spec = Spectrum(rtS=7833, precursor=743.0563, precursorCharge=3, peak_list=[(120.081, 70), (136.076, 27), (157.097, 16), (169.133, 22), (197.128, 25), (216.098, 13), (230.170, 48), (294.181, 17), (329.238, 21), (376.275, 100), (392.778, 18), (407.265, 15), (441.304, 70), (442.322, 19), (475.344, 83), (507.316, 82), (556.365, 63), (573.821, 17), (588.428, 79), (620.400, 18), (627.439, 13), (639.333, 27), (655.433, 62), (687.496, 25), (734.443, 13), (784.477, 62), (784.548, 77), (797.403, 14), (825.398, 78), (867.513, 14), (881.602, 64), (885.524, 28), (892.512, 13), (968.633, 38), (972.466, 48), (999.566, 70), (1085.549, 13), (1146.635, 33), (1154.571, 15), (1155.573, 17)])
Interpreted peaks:
376.275  y1 +K[TMT6plex]
507.316  y2 +M
620.400  y3 +I
734.443  y4 +N
892.512  y6 +GT
639.333  b3 +[TMT6plex]-FFD
825.398  b5 +GE
972.466  b6 +F
1085.549  b7 +L
1154.571  b8-H2O
797.403  a5
120.081  imm(F)
136.076  imm(Y)
230.170  intact tag
1155.573  b8-H2O M+1
Best candidate: [TMT6plex]-FFDGEFLSYGTNIMK[TMT6plex], probability 99%
Modified residues: a TMT 6/10/11-plex tag on the N-terminus and a TMT 6/10/11-plex tag on K15 | Molecular formula: C99[13C]8H157N19[15N]2O28S | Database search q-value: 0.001 | From protein: Innexin inx1 (ogre, P27716) | Species: Drosophila melanogaster | Measured neutral mass: 2226.147 Da
Probable second peptide in the scan: [TMT6plex]-VLNVETNFISPPVIVK[TMT6plex] (3+), giving b2 442.322, y2 475.344, b3 556.365, y3 588.428, b4 655.433, y4 687.496, b5 784.477, y5 784.548, y6 881.602, b6 885.524, y7 968.633, b7 999.566, b8 1146.635

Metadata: Source species: Drosophila melanogaster. Sample conditions: run type: fraction series; strain: w1118; material: thorax (skeletal muscle), male; mixed conditions: age 1 week and 8 weeks; fraction: 8. Enzymatic digestion was performed using trypsin. MS instrument: Orbitrap Fusion | fragmentation: HCD.